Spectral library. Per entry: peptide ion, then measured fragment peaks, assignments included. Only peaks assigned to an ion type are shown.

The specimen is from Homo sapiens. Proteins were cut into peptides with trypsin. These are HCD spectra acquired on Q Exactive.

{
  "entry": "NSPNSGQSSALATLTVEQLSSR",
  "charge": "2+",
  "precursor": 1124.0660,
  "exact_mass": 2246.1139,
  "m_z": [173.092,175.118,197.127,202.082,212.103,215.139,216.097,242.148,262.151,299.137,349.182,484.214,571.247,590.326,719.366,919.484,1015.026,1023.526,1024.027,1032.566,1115.544,1133.618,1204.650,1317.721,1388.763,1475.799,1562.821],
  "relInt": [193,723,172,185,733,140,153,162,154,239,263,274,166,179,746,939,208,577,843,615,248,975,999,627,541,761,758],
  "ann": ["internal AT","y1","internal TL-H2O","b2","internal PN","internal TL","internal QS","internal QL","y2","b3","y3","internal PNSGQ","internal PNSGQS","y5","y6","y8","y20-NH3++","y20++","y20++ M+1","y9","prec-NH3++","y10","y11","y12","y13","y14","y15"]
}
Conf.: secure

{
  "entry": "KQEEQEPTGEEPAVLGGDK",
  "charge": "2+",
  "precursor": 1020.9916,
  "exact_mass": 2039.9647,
  "m_z": [129.102,130.085,147.113,169.097,185.164,213.159,239.150,240.098,240.134,257.160,258.108,262.139,268.164,319.160,343.161,368.192,369.139,376.182,386.203,387.151,489.267,497.233,515.245,516.192,588.334,626.273,643.304,727.326,744.348,754.334,755.327,756.426,772.345,885.462,1011.982,1012.480,1071.533,1156.507,1172.580,1251.616,1269.632,1285.550,1398.668,1453.632,1552.720,1655.762,1665.790,1784.806],
  "relInt": [390,69,152,39,137,96,137,37,135,140,178,43,58,150,72,72,39,672,112,102,711,88,113,71,167,96,121,41,87,76,129,584,466,126,103,234,98,120,42,95,999,229,204,87,177,81,79,107],
  "ann": ["y1-H2O","y1-NH3","y1","internal PA","internal VL-CO","internal VL","b2-H2O","internal QE-H2O","b2-NH3","b2","internal QE","y2","internal PAV","y3","internal LGGD","b3-H2O","internal QEE-H2O","y4","b3","internal QEE","y5","b4-H2O","b4","internal EEQE","y6","b5-NH3","b5","b13++","a6","b6-H2O","b6-NH3","y8","b6","y9","prec-H2O++","prec-NH3++","y11","b10","y12","y13-H2O","y13","b11","y14","b13","b14","y16","b15","y17"]
}
Conf.: secure

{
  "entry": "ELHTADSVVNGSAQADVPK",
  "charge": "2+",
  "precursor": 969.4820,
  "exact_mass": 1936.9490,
  "m_z": [110.071,129.102,130.086,147.113,226.155,239.114,244.165,343.232,362.182,380.192,425.177,458.262,463.231,481.242,529.300,534.269,552.279,649.297,667.303,736.325,754.338,835.399,839.910,848.416,848.920,853.415,872.438,934.467,952.467,960.482,960.984,986.489,1085.557,1271.655,1386.680,1457.710,1458.710,1558.747,1677.793,1694.802],
  "relInt": [321,168,34,143,138,96,999,141,141,379,70,73,108,155,72,96,33,85,152,88,81,154,115,108,129,113,126,61,164,97,132,113,119,38,33,71,101,66,37,63],
  "ann": ["Imm-H","y1-H2O","y1-NH3","y1","y2-H2O","internal HT","y2","y3","b3-H2O","b3","internal HTAD","y4","b4-H2O","b4","y5","b5-H2O","b5","b6-H2O","b6","b7-H2O","b7","b8-H2O","y17-NH3++","y17++","y17++ M+1","b8","y9","b9-H2O","b9","prec-H2O++","prec-NH3++","y10","y11","y13","y14","y15","y15 M+1","y16","b17-NH3","b17"]
}
Conf.: secure

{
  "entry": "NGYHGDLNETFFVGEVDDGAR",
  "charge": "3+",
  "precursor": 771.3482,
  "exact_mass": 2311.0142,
  "m_z": [110.072,120.081,129.102,136.076,157.097,175.119,200.139,228.133,303.177,418.203,533.230,542.227,551.228,632.299,757.331,761.338,818.363,871.363,917.433,1000.413,1064.500,1083.446,1101.453,1211.572,1248.523],
  "relInt": [88,999,109,371,35,121,52,45,212,90,59,109,46,101,34,67,437,47,154,55,94,107,62,38,67],
  "ann": ["Imm-H","Imm-F","internal VG-CO","Imm-Y","internal VG","y1","internal LN-CO","internal LN","y3","y4","y5","b10-H2O++","b10++","y6","b7","y7","y8","b8","y9","b9","y10","b10-H2O","b10","y11","b11"]
}
Conf.: secure

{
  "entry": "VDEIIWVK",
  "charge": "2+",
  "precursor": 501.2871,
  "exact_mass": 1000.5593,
  "m_z": [129.102,130.086,147.113,159.092,187.108,215.103,246.181,344.144,358.161,432.260,471.245,542.297,545.345,658.425,787.465,902.498],
  "relInt": [845,528,754,897,968,959,597,280,605,999,443,138,570,242,401,630],
  "ann": ["y1-H2O","y1-NH3","y1","Imm-W","a2","b2","y2","b3","internal DEI","y3","internal DEII","internal EIIW","y4","y5","y6","y7"]
}
Conf.: secure

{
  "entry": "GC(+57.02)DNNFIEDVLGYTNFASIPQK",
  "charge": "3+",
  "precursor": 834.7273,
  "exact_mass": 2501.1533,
  "m_z": [120.081,129.102,130.086,136.076,147.113,187.108,198.123,201.123,213.160,215.102,216.097,218.060,226.119,227.066,234.123,245.077,257.160,258.144,262.119,275.171,333.086,354.214,358.163,372.224,485.306,544.147,561.175,572.338,643.375,691.213,708.241,790.448,804.293,904.488,1005.534,1065.390,1147.436,1164.469,1168.603,1225.616,1338.695],
  "relInt": [261,172,64,378,100,59,54,53,18,41,70,52,317,33,35,45,47,63,36,50,19,44,45,999,87,59,54,87,124,81,57,59,60,72,57,66,49,44,42,118,19],
  "ann": ["Imm-F","y1-H2O","y1-NH3","Imm-Y","y1","internal DV-CO","internal PQ-CO","internal SI","internal VL","internal DV","internal TN","b2","internal PQ","internal ED-H2O","internal NF-CO","internal ED","y2-H2O","y2-NH3","internal NF","y2","b3","y3-H2O","internal IED","y3","y4","b5-NH3","b5","y5","y6","b6-NH3","b6","y7","b7-NH3","y8","y9","b9","b10-NH3","b10","y10","y11","y12"]
}
Conf.: secure